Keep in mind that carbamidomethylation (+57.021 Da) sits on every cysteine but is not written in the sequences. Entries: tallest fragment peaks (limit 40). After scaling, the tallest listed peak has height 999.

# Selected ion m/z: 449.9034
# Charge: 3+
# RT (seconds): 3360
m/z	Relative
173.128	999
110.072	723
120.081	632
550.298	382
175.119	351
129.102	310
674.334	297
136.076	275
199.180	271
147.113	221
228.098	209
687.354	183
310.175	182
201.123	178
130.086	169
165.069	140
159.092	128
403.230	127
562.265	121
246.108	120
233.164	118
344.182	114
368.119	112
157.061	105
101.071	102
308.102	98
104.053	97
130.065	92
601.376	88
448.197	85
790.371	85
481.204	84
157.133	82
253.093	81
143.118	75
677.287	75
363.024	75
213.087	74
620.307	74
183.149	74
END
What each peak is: {"147.113": "y1", "674.334": "y6", "129.102": "y1-18", "130.086": "y1-17", "199.180": "a2", "448.197": "internal FYH", "110.072": "H immonium", "120.081": "F immonium", "136.076": "Y immonium"}
Peptide candidates:
#1 ILFYHPSDVEK	60%

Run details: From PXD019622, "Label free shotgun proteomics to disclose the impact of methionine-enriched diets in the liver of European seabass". Organism: Dicentrarchus labrax. Recorded for this sample: material: liver; time: 85 days of feeding. The enzyme used for digestion was trypsin. Run on Q Exactive.